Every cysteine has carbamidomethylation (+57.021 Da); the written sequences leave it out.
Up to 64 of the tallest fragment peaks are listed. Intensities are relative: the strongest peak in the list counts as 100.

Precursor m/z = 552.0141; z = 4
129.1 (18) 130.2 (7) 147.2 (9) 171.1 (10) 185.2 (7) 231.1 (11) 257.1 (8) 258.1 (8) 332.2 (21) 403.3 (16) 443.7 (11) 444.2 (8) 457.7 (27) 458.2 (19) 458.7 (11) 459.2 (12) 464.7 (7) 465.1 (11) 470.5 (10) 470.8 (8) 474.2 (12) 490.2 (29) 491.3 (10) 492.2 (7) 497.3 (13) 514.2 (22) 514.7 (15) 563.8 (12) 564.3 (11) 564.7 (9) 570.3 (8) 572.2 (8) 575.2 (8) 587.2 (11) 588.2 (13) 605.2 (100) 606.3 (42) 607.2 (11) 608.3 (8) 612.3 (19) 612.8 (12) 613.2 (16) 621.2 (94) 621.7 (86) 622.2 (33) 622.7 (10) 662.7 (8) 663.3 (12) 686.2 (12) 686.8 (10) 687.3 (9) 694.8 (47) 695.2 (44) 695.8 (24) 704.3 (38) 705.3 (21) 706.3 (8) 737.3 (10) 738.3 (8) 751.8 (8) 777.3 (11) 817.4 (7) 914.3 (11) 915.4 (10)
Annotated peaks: 605.2 [y(6)+]; 621.7 [b(11)++]; 694.8 [b(12)++]; 606.3 [y(6)+ M+1]; 704.3 [y(7)+]; 490.2 [y(5)+]; 514.2 [b(9)++]; 332.2 [y(3)+]; 705.3 [y(7)+ M+1]; 612.3 [b(11)-H2O++]; 129.1 [y(1)-H2O+]; 403.3 [y(4)+]; 563.8 [b(10)++]; 474.2 [b(4)+]; 914.3 [b(8)+]; 777.3 [b(7)+]; 587.2 [y(6)-H2O+]; 491.3 [y(5)+ M+1]; 147.2 [y(1)+]; 257.1 [y(2)-H2O+]; 575.2 [b(5)+]; 751.8 [b(13)++]; 817.4 [y(8)+]
Interpretation: KDTETSN[+0.9840]HLVDM[+15.9949]IVDSAGQK
How sure: 90%
Modified residues: deamidation on N7 and oxidation on M12; Calculated mass: 2204.0267 Da; Mass error: +0.3 ppm; Intensity explained: 49%; Bonds covered: 14 of 19; Species: Trichodesmium erythraeum

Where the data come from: Sample source (organism): Trichodesmium erythraeum IMS101. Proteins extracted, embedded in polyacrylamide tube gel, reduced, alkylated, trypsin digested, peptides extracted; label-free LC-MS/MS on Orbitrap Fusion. Recorded for this sample: strain: IMS101. The digest was prepared with trypsin. The experiment used Orbitrap Fusion as its mass spectrometer. Fragment tolerance: 0.5 m/z.